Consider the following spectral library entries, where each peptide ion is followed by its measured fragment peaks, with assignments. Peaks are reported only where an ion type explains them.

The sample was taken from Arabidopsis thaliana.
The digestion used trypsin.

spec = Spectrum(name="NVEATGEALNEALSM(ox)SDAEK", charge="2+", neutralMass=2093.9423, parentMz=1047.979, MZ=[147.113, 186.124, 214.118, 343.161, 347.192, 397.171, 414.198, 515.250, 549.250, 696.291, 719.324, 754.338, 772.350, 783.316, 868.404, 885.423, 896.403, 903.447, 967.440, 1096.479, 1146.535, 1210.531, 1323.612, 1330.643, 1394.650, 1580.713, 1681.755, 1752.781], y=[8, 72, 72, 56, 10, 10, 29, 28, 28, 22, 13, 17, 23, 99, 19, 19, 42, 25, 59, 26, 22, 99, 80, 28, 81, 100, 70, 65], ann=["y1+", "a2+", "b2+", "b3+", "y3+", "b4-NH3+", "b4+", "b5+", "y5+", "y6+", "y7-CH4SO+", "b8-H2O+", "b8+", "y7+", "b9-NH3+", "b9+", "y8+", "y9-CH4SO+", "y9+", "y10+", "y11-CH4SO+", "y11+", "y12+", "y13-CH4SO+", "y13+", "y15+", "y16+", "y17+"])
Estimated probability: 99%

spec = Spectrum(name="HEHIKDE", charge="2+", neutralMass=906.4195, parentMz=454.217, MZ=[223.155, 239.113, 249.098, 251.150, 263.087, 267.110, 380.196, 386.157, 391.185, 404.167, 517.251, 641.329], y=[20, 26, 76, 31, 27, 98, 21, 100, 90, 26, 34, 32], ann=["HI-CO internal", "a2+", "b2-H2O+", "HI internal", "y2+", "b2+", "EHI internal", "b3-H2O+", "y3+", "b3+", "b4+", "y5+"])
Estimated probability: 85%

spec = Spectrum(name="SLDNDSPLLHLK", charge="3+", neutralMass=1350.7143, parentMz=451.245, MZ=[147.113, 173.129, 201.124, 230.077, 251.150, 260.198, 345.104, 360.743, 364.234, 397.255, 461.287, 510.342, 576.308, 623.423, 720.478, 807.502, 922.532], y=[9, 100, 23, 17, 16, 10, 11, 18, 11, 20, 13, 16, 7, 14, 50, 12, 12], ann=["y1+", "a2+", "b2+", "DN internal", "LH internal", "y2+", "DND internal", "y6++", "LLH internal", "y3+", "PLLH internal", "y4+", "y10++", "y5+", "y6+", "y7+", "y8+"])
Estimated probability: 99%

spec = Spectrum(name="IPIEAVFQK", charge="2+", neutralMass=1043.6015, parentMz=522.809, MZ=[147.113, 183.149, 211.144, 215.138, 243.133, 258.146, 275.171, 340.188, 411.224, 422.240, 466.266, 510.294, 592.345, 657.361, 721.388, 834.470, 931.526], y=[12, 39, 23, 5, 5, 7, 6, 11, 14, 17, 100, 14, 17, 6, 69, 39, 31], ann=["y1+", "a2+", "b2+", "IE-CO internal", "IE internal", "y2-NH3+", "y2+", "PIE internal", "PIEA internal", "y3+", "y8++", "PIEAV internal", "y5+", "PIEAVF internal", "y6+", "y7+", "y8+"])
Estimated probability: 99%